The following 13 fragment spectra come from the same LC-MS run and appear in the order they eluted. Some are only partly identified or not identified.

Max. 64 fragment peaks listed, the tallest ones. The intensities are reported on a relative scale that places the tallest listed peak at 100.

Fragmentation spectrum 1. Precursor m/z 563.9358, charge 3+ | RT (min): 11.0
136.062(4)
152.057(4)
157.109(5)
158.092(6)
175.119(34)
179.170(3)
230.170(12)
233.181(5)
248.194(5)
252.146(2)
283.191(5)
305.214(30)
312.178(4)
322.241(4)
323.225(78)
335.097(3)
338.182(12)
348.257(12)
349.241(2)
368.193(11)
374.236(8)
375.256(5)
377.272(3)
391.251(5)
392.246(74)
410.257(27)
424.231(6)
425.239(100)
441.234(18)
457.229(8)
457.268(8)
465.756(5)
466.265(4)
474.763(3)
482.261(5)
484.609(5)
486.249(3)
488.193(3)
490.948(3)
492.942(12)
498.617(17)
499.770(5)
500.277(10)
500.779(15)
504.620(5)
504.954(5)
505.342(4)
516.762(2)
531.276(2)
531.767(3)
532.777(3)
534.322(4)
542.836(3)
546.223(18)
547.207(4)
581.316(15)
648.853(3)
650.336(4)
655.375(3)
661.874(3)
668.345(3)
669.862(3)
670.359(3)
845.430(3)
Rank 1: [TMTpro]-S[Phospho]RS[Phospho]RASPATHR
Probability: 35%
Other contenders: [TMTpro]-SRS[Phospho]RAS[Phospho]PATHR (confidence 30%); [TMTpro]-S[Phospho]RSRAS[Phospho]PATHR (confidence 25%)
These differ only in where the modification sits.
Ion assignments (top candidate): y1-H2O = 157.109 | y1-NH3 = 158.092 | y1 = 175.119 | whole tag = 305.214 | y2 = 312.178 | precursor-H3PO4+++ = 531.276 | y5 = 581.316 | y6-H2O = 650.336 | y6 = 668.345

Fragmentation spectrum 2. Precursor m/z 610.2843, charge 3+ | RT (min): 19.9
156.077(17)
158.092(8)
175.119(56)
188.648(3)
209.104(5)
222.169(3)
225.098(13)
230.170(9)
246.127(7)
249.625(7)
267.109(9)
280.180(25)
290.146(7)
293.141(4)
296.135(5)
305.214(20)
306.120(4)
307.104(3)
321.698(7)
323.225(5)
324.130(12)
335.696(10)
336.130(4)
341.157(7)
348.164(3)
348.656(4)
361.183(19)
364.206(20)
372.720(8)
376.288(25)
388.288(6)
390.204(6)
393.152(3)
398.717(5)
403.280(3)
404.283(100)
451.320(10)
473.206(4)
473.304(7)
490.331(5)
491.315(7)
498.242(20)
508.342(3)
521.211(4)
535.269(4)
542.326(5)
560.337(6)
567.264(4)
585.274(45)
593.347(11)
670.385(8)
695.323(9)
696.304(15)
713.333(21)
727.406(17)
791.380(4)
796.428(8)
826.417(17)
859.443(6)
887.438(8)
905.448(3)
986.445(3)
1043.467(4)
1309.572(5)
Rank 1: [TMTpro]-VSS[Phospho]QGC[Carbamidomethyl]LQSHADR
Probability: 95%
Ion assignments: y1-NH3 = 158.092 | y1 = 175.119 | int. HA = 209.104 | int. SH = 225.098 | y4++ = 249.625 | y2 = 290.146 | y5++ = 293.141 | int. SHA = 296.135 | whole tag = 305.214 | int. HAD = 324.130 | y6-H2O++ = 348.164 | y6-NH3++ = 348.656 | y3 = 361.183 | a1 = 376.288 | b1 = 404.283 | b2-H2O = 473.304 | b2 = 491.315 | y4 = 498.242 | b3-H3PO4 = 560.337 | y5-H2O = 567.264 | y5 = 585.274 | y6-H2O = 695.323 | y6-NH3 = 696.304 | y6 = 713.333 | y7 = 826.417 | b6-H3PO4 = 905.448 | y8 = 986.445 | y9 = 1043.467

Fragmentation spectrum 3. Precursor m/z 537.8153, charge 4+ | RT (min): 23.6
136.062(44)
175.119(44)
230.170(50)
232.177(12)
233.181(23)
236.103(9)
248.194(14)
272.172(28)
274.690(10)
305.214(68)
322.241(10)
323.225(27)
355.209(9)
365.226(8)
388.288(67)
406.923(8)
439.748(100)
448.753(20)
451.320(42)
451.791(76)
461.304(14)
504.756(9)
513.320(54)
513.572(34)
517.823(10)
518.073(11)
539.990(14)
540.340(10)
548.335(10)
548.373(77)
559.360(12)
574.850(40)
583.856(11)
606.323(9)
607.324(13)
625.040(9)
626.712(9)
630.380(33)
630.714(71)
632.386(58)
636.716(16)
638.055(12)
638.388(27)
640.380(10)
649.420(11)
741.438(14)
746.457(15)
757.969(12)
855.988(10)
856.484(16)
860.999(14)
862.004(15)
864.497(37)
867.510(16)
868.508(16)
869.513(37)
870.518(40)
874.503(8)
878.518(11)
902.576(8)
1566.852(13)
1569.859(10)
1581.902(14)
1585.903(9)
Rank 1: [Acetyl]-GDK[TMTpro]K[TMTpro]S[Phospho]PTRPK[TMTpro]
Probability: 90%
Ion assignments: y2++ = 274.690 | whole tag = 305.214 | int. PTR = 355.209 | y1 = 451.320 | y5++ = 451.791 | precursor-H3PO4++++ = 513.320 | precursor-H3PO4++++ isotope = 513.572 | b4++ = 540.340 | y2 = 548.373 | b5-H3PO4++ = 574.850 | y5 = 902.576

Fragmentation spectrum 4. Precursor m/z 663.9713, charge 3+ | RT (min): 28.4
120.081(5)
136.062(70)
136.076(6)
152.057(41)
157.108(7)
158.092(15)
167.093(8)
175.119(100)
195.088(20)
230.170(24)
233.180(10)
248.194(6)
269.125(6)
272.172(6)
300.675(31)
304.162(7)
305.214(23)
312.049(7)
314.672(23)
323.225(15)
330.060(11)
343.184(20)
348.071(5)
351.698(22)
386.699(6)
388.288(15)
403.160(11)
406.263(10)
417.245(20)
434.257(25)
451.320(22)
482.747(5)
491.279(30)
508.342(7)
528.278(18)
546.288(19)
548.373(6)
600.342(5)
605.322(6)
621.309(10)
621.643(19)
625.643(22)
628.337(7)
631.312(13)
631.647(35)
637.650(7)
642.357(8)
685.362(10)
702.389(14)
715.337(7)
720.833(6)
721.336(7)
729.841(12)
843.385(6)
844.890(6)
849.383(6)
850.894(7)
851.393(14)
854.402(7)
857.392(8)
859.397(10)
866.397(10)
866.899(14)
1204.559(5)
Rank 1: [TMTpro]-EGHGSSS[Phospho]FDRELER
Probability: 50%
Other contenders: [TMTpro]-EGHGSS[Phospho]SFDRELER (confidence 35%); [TMTpro]-EGHGS[Phospho]SSFDRELER (confidence 10%)
These differ only in where the modification sits.
Ion assignments (top candidate): immonium F = 120.081 | y1-H2O = 157.108 | y1-NH3 = 158.092 | int. GH-CO = 167.093 | y1 = 175.119 | int. GH = 195.088 | y2 = 304.162 | whole tag = 305.214 | b3++ = 314.672 | b4++ = 343.184 | y5++ = 351.698 | b5++ = 386.699 | a1 = 406.263 | y3 = 417.245 | b1 = 434.257 | y7++ = 482.747 | b2 = 491.279 | y4-H2O = 528.278 | y4 = 546.288 | a3 = 600.342 | b3 = 628.337 | precursor-H3PO4+++ = 631.312 | b4 = 685.362 | y5 = 702.389 | y13-H3PO4++ = 729.841

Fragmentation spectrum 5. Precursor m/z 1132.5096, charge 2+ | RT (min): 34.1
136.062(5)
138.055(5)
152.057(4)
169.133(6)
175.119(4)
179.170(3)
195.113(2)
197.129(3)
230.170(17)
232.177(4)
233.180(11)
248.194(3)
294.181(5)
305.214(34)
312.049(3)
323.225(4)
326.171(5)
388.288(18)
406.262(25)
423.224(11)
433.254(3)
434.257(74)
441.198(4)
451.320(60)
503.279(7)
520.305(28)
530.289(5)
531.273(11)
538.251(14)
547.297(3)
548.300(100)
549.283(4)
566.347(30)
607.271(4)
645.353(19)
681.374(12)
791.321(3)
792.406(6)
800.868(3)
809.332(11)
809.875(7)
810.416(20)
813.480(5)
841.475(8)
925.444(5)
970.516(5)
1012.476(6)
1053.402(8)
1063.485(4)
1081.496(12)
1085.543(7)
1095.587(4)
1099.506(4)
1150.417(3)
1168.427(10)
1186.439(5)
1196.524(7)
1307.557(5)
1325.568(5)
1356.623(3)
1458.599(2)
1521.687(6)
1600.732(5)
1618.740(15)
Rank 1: [TMTpro]-ENPPVEDS[Phospho]SDEDDK[TMTpro]
Probability: 95%
Ion assignments: int. PV-CO = 169.133 | int. PP = 195.113 | int. PV = 197.129 | int. PPV = 294.181 | whole tag = 305.214 | int. PVE = 326.171 | a1 = 406.262 | int. PPVE = 423.224 | b1 = 434.257 | int. PVED = 441.198 | y1 = 451.320 | a2 = 520.305 | b2-H2O = 530.289 | b2-NH3 = 531.273 | int. PPVED = 538.251 | b2 = 548.300 | y2 = 566.347 | b3 = 645.353 | y3 = 681.374 | y4-H2O = 792.406 | y12-H3PO4++ = 809.875 | y4 = 810.416 | a5 = 813.480 | b5 = 841.475 | y5 = 925.444 | b6 = 970.516 | y6 = 1012.476 | y7-H3PO4 = 1081.496 | b7 = 1085.543 | y8-H3PO4 = 1196.524 | y9-H3PO4 = 1325.568 | b10-H3PO4 = 1356.623 | y11-H3PO4 = 1521.687 | y12-H3PO4 = 1618.740

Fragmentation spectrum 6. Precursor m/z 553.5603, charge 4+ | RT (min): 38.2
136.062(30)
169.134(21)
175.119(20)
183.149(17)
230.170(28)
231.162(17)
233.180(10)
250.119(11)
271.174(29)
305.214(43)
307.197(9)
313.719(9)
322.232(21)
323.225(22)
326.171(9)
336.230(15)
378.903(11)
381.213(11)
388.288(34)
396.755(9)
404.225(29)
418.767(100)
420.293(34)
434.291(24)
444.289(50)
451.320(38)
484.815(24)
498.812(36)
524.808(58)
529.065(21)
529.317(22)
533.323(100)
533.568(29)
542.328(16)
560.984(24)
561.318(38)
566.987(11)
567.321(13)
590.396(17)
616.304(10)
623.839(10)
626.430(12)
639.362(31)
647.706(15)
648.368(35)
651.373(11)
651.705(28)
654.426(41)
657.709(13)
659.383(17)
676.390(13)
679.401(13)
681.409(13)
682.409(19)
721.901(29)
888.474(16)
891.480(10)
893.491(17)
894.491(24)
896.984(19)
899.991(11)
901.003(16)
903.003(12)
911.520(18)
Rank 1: [TMTpro]-RPLPVES[Phospho]PDTQRK[TMTpro]
Probability: 99%
Ion assignments: b1++ = 231.162 | b2-NH3++ = 271.174 | whole tag = 305.214 | int. PVE = 326.171 | b3++ = 336.230 | y4++ = 418.767 | b5++ = 434.291 | y1 = 451.320 | b6++ = 498.812 | y6++ = 524.808 | precursor-H3PO4++++ = 529.065 | precursor-H3PO4++++ isotope = 529.317 | b7-H3PO4++ = 533.323 | y2-NH3 = 590.396 | y8-H3PO4++ = 623.839 | b9-H3PO4++ = 639.362 | b3-NH3 = 654.426 | y10-H3PO4++ = 721.901

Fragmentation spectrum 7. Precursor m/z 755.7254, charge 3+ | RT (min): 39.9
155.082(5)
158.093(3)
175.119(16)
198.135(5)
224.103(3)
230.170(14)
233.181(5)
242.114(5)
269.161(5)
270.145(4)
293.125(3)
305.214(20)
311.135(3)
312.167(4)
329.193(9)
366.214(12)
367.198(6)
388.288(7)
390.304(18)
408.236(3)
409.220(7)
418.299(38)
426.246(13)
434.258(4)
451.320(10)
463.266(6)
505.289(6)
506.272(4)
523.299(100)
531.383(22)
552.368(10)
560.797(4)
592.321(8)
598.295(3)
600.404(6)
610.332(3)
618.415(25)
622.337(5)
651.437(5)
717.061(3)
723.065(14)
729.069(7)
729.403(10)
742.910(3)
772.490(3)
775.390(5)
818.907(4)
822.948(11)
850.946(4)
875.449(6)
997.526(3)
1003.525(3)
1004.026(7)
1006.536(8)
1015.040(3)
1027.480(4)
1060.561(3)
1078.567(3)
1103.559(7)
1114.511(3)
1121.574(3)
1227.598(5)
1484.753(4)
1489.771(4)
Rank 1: [TMTpro]-IISPGSSTPSSTRS[Phospho]PPPGR
Probability: 45%
Other contenders: [TMTpro]-IISPGSSTPSS[Phospho]TRSPPPGR (confidence 10%); [TMTpro]-IISPGS[Phospho]STPSSTRSPPPGR (confidence 10%); [TMTpro]-IISPGSSTPS[Phospho]STRSPPPGR (confidence 10%)
These differ only in where the modification sits.
Ion assignments (top candidate): int. PG = 155.082 | y1-NH3 = 158.093 | y1 = 175.119 | int. SPG-H2O = 224.103 | int. SPG = 242.114 | whole tag = 305.214 | y3-NH3 = 312.167 | y3 = 329.193 | a1 = 390.304 | y4-H2O = 408.236 | y4-NH3 = 409.220 | b1 = 418.299 | y4 = 426.246 | y5-NH3 = 506.272 | y5 = 523.299 | b2 = 531.383 | y11-H3PO4++ = 560.797 | y6-H3PO4 = 592.321 | b3-H2O = 600.404 | b3 = 618.415 | precursor-H3PO4+++ = 723.065 | b5 = 772.490 | y16-H3PO4++ = 775.390 | y17-H3PO4++ = 818.907 | b14-H3PO4++ = 822.948 | y18-H3PO4++ = 875.449

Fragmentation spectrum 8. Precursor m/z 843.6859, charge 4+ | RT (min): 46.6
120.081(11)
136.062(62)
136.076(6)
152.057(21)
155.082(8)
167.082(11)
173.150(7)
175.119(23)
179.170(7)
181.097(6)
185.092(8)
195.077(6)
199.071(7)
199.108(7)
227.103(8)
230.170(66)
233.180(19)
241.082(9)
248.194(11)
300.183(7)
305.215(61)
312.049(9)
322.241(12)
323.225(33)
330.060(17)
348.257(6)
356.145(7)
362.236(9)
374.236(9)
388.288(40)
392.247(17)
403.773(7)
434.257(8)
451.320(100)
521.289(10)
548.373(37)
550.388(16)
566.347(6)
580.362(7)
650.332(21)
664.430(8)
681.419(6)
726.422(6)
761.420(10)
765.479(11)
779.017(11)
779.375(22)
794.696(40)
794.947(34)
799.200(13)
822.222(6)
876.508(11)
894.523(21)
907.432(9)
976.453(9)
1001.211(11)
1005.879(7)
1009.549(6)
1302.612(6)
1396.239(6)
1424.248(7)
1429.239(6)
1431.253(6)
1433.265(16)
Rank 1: [TMTpro]-SEEEQS[Phospho]S[Phospho]ASVK[TMTpro]K[TMTpro]DETNVK[TMTpro]
Probability: 40%
Other contenders: [TMTpro]-SEEEQS[Phospho]SAS[Phospho]VK[TMTpro]K[TMTpro]DETNVK[TMTpro] (confidence 35%); [TMTpro]-SEEEQSS[Phospho]AS[Phospho]VK[TMTpro]K[TMTpro]DETNVK[TMTpro] (confidence 20%)
These differ only in where the modification sits.
Ion assignments (top candidate): whole tag = 305.215 | y4-H2O++ = 374.236 | b1 = 392.247 | y1 = 451.320 | b2 = 521.289 | y2 = 550.388 | b3 = 650.332 | y3 = 664.430 | y4 = 765.479 | b4 = 779.375 | y5-H2O = 876.508 | y5 = 894.523 | b5 = 907.432 | b6-H3PO4 = 976.453 | y6 = 1009.549

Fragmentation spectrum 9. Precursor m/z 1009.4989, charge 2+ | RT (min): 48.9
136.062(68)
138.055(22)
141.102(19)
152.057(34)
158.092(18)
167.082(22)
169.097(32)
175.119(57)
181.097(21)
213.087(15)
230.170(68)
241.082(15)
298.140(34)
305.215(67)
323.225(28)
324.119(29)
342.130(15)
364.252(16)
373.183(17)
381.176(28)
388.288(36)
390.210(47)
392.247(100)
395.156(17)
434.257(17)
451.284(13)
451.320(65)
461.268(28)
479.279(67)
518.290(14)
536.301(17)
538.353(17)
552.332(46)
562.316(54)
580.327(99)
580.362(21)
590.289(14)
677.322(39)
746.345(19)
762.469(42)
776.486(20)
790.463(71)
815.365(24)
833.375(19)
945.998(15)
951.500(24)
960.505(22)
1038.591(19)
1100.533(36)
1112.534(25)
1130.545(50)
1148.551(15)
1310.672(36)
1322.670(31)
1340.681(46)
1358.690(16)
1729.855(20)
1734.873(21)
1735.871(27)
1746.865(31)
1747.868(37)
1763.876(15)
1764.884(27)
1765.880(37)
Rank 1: [TMTpro]-SSTPLPTVSS[Phospho]SAENTR
Probability: 60%
Other contenders: [TMTpro]-SSTPLPTVSSS[Phospho]AENTR (confidence 15%); [TMTpro]-SSTPLPTVS[Phospho]SSAENTR (confidence 10%)
These differ only in where the modification sits.
Ion assignments (top candidate): y1-NH3 = 158.092 | y1 = 175.119 | whole tag = 305.215 | a1 = 364.252 | y3-NH3 = 373.183 | y3 = 390.210 | b1 = 392.247 | a2 = 451.284 | b2-H2O = 461.268 | b2 = 479.279 | a3 = 552.332 | b3-H2O = 562.316 | b3 = 580.327 | y5 = 590.289 | y6 = 677.322 | y7-H3PO4 = 746.345 | a5 = 762.469 | b5 = 790.463 | y8-H3PO4 = 833.375 | precursor-H3PO4++ = 960.505 | y11-H3PO4 = 1130.545 | y13-H3PO4 = 1340.681

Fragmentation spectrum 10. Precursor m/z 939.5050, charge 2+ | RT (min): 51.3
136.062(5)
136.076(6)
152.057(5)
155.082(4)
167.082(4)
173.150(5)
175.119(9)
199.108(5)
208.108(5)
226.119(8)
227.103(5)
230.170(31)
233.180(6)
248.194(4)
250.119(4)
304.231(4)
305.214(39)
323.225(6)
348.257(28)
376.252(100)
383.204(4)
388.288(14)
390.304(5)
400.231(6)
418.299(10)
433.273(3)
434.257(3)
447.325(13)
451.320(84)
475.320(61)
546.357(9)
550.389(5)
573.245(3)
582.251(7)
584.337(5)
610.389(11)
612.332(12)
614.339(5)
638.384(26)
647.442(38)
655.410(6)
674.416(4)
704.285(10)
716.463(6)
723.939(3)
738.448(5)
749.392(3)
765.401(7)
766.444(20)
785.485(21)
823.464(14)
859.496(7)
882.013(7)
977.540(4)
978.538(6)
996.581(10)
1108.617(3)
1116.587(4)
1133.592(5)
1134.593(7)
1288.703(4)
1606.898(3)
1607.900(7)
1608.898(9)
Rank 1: [TMTpro]-AVYQGPGSS[Phospho]PVK[TMTpro]
Probability: 95%
Ion assignments: immonium Y = 136.076 | int. GP = 155.082 | whole tag = 305.214 | a1 = 348.257 | b1 = 376.252 | a2 = 447.325 | y1 = 451.320 | b2 = 475.320 | y2 = 550.389 | a3 = 610.389 | b3 = 638.384 | y3 = 647.442 | y4-H3PO4 = 716.463 | a4 = 738.448 | b4 = 766.444 | b5 = 823.464 | b7 = 977.540 | b9-H3PO4 = 1133.592

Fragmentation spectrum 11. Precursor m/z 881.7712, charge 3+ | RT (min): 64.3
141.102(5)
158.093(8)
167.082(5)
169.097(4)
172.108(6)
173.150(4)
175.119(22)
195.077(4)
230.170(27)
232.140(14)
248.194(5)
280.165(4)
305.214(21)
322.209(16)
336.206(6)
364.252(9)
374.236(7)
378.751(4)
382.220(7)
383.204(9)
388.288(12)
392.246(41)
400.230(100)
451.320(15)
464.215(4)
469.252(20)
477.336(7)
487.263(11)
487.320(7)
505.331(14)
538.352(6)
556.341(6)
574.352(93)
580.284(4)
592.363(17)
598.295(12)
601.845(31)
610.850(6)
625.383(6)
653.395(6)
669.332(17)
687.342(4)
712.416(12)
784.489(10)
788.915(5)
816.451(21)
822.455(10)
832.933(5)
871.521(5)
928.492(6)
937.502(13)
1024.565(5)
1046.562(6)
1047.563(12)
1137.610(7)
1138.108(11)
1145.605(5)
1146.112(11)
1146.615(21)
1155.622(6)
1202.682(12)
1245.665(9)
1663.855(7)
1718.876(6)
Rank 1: [TMTpro]-SLS[Phospho]PLSGTTDTK[TMTpro]AES[Phospho]PAGR
Probability: 95%
Ion assignments: int. PA-CO = 141.102 | y1-NH3 = 158.093 | int. PA = 169.097 | y1 = 175.119 | y2 = 232.140 | whole tag = 305.214 | a1 = 364.252 | y4-H2O = 382.220 | y4-NH3 = 383.204 | b1 = 392.246 | y4 = 400.230 | y5-H3PO4 = 469.252 | a2 = 477.336 | b2-H2O = 487.320 | b2 = 505.331 | b3-H3PO4 = 574.352 | y6-H3PO4 = 598.295 | y9-H3PO4++ = 601.845 | y7-H3PO4 = 669.332 | b5-H3PO4 = 784.489 | y13-H3PO4++ = 788.915 | b6-H3PO4 = 871.521 | y16-H3PO4++ = 937.502 | y9-H3PO4 = 1202.682 | b10-H3PO4 = 1245.665 | y14-H3PO4 = 1663.855

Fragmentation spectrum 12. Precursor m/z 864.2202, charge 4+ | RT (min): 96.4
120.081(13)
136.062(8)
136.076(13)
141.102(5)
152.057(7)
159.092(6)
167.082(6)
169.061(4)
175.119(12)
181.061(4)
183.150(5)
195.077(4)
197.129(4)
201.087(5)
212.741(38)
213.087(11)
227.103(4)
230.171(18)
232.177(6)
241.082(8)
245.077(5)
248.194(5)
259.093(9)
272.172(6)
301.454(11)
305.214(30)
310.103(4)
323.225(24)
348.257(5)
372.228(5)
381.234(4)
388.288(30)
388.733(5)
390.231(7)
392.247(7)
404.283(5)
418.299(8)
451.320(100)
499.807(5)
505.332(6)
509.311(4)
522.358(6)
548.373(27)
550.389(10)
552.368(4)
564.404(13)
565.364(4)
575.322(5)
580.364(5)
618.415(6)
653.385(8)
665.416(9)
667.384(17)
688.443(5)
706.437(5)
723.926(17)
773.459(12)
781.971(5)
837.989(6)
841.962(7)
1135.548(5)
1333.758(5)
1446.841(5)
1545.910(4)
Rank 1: [TMTpro]-LIRPEYAWIVQPASGAVSDRPGAS[Phospho]PK[TMTpro]
Probability: 60%
Other contenders: [TMTpro]-LIRPEYAWIVQPASGAVS[Phospho]DRPGASPK[TMTpro] (confidence 15%); [TMTpro]-LIRPEYAWIVQPAS[Phospho]GAVSDRPGASPK[TMTpro] (confidence 15%)
These differ only in where the modification sits.
Ion assignments (top candidate): immonium Y = 136.076 | immonium W = 159.092 | whole tag = 305.214 | b1 = 418.299 | y1 = 451.320 | y7-H3PO4++ = 499.807 | y2 = 548.373 | b8++ = 667.384 | b9++ = 723.926 | b10++ = 773.459 | y15-H3PO4++ = 841.962 | b8 = 1333.758 | b9 = 1446.841 | b10 = 1545.910

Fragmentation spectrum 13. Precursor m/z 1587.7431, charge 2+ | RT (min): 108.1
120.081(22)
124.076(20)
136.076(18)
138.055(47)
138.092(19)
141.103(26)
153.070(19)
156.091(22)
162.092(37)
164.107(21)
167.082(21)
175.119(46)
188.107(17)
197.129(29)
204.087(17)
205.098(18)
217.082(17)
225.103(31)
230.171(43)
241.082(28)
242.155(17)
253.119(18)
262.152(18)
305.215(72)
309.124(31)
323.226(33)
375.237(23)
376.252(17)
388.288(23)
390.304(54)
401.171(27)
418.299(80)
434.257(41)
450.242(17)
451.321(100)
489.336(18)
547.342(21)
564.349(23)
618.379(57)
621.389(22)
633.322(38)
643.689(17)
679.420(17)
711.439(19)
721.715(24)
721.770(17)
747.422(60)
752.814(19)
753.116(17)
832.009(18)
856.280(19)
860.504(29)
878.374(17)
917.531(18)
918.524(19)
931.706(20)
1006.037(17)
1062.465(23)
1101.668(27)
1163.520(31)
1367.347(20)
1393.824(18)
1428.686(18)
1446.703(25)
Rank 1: [TMTpro]-IAEEIGIEGS[Phospho]DDDALVTGEQDEELSR
Probability: 90%
Ion assignments: y1 = 175.119 | y2 = 262.152 | whole tag = 305.215 | y3 = 375.237 | a1 = 390.304 | b1 = 418.299 | b2 = 489.336 | b3 = 618.379 | y5 = 633.322 | b4 = 747.422 | b5 = 860.504 | b6 = 917.531 | y9 = 1062.465 | y10 = 1163.520 | y13-H2O = 1428.686 | y13 = 1446.703

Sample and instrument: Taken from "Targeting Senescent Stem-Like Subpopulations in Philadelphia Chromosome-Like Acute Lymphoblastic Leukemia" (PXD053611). Taxonomy: Mus musculus. Protein cleavage by trypsin. Instrument: Q Exactive HF (fragmentation by HCD).